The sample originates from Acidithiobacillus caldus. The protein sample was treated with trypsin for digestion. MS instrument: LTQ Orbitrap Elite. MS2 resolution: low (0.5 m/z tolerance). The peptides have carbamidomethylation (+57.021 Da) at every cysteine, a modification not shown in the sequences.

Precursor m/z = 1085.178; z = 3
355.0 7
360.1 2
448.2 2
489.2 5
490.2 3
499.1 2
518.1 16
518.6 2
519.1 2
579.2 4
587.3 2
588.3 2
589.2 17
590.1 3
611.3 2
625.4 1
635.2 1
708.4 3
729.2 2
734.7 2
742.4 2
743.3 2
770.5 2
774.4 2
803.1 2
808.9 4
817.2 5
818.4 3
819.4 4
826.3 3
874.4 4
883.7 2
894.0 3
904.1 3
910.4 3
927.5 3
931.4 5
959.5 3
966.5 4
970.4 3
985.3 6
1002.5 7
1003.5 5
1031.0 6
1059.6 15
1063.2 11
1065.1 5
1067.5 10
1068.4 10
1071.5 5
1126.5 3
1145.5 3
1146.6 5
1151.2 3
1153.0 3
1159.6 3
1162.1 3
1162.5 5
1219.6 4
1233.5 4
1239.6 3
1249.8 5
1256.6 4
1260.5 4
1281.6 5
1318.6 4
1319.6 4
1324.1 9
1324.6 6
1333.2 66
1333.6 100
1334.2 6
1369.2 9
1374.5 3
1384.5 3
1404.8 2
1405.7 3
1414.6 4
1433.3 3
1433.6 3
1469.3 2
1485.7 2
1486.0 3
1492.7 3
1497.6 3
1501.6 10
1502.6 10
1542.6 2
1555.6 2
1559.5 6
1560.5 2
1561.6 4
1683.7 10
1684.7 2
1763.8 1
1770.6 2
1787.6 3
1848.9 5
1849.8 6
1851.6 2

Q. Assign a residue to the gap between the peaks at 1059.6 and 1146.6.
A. A residue mass of 87.0, that of serine (S), matches the observed gap of 87.0.

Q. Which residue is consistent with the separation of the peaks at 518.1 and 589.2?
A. The gap amounts to 71.1; the matching residue is alanine (A) at residue mass 71.0.

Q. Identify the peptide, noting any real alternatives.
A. (-17.03)-QDQYAPMSVAEQAVSLFTASSGALDDVEVNK, probability 0.99

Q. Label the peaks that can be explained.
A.
360.1  y_3
489.2  y_4
588.3  y_5
931.4  y_8
1002.5  y_9
1059.6  y_10
1146.6  y_11
1233.5  y_12
1405.7  y_14
1333.2  y_26(2+)
355.0  b_3
518.1  b_4
589.2  b_5
817.2  b_7
1501.6  b_14
1848.9  b_17
1162.1  b_23(2+)
1324.1  y_26-H2O(2+)
985.3  b_9-H2O
1683.7  b_16-H2O
1153.0  b_23-H2O(2+)
590.1  b_5 M+1
1502.6  b_14 M+1
1849.8  b_17 M+1